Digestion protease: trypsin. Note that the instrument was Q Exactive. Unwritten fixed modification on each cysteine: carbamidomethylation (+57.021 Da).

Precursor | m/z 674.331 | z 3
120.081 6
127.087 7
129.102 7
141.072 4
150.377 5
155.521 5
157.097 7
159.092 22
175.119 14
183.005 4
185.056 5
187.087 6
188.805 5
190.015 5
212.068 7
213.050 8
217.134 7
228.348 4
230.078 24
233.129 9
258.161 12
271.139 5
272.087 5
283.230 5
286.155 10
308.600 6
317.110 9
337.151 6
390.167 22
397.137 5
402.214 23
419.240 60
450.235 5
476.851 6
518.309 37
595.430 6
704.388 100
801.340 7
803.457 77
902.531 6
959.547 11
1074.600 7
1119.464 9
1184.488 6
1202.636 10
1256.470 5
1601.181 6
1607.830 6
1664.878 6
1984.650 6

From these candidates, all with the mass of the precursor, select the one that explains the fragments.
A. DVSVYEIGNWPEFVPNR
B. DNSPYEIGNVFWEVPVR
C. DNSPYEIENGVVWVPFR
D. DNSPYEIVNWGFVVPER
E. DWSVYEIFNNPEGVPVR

(C)
Matches (b and y ions) = 1 for A, 5 for B, 12 for C, 6 for D and 1 for E.

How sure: 0.99
Assigned peaks:
ion	m/z
imm. F	120.081
int(GV-CO)	129.102
int(GV)	157.097
imm. W	159.092
y1+	175.119
b2-H2O+	212.068
b2-NH3+	213.050
b2+	230.078
int(VW-CO)	258.161
int(NGV)	271.139
int(VW)	286.155
b3+	317.110
int(PYE)	390.167
b4-NH3+	397.137
y3-NH3+	402.214
y3+	419.240
y4+	518.309
y5+	704.388
b7-H2O+	801.340
y6+	803.457
y7+	902.531
y8+	959.547
b10+	1119.464
y10+	1202.636
y13+	1607.830